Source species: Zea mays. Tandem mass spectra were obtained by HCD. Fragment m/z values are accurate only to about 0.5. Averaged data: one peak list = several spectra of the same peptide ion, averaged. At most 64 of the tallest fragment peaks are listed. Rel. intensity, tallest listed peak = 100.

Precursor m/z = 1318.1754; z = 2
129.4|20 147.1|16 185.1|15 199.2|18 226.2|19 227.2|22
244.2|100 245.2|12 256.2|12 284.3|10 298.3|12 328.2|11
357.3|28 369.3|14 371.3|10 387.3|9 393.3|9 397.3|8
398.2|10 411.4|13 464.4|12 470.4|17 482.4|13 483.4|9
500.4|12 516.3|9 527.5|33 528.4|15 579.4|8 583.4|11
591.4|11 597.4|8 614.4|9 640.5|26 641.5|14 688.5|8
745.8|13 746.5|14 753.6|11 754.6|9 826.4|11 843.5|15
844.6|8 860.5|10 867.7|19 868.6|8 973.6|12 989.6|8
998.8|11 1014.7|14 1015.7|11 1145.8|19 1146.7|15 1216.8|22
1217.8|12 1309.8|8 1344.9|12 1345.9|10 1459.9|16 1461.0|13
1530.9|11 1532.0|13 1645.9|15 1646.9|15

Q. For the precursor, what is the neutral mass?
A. Using (m/z − 1.00728) × 2, the mass is 2634.336 Da.

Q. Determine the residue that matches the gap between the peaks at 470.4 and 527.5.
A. That is a gap of 57.1, so it matches glycine (G) (residue mass 57.0).

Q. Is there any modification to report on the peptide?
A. None.

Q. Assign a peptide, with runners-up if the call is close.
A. LLTTANNDFDADQAMFNILGLIPK, 0.99

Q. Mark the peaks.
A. 147.1 = y1; 244.2 = y2; 357.3 = y3; 470.4 = y4; 527.5 = y5; 640.5 = y6; 753.6 = y7; 867.7 = y8; 1014.7 = y9; 1145.8 = y10; 1216.8 = y11; 1344.9 = y12; 1459.9 = y13; 1530.9 = y14; 1645.9 = y15; 227.2 = b2; 328.2 = b3; 500.4 = b5; 614.4 = b6; 843.5 = b8; 226.2 = y2-H2O; 411.4 = b4-H2O; 482.4 = b5-H2O; 597.4 = b6-NH3; 826.4 = b8-NH3; 973.6 = b9-NH3; 199.2 = a2; 528.4 = y5 isotope; 641.5 = y6 isotope; 844.6 = b8 isotope; 868.6 = y8 isotope; 1015.7 = y9 isotope; 1146.7 = y10 isotope; 1217.8 = y11 isotope; 1345.9 = y12 isotope; 1461.0 = y13 isotope; 1532.0 = y14 isotope; 1646.9 = y15 isotope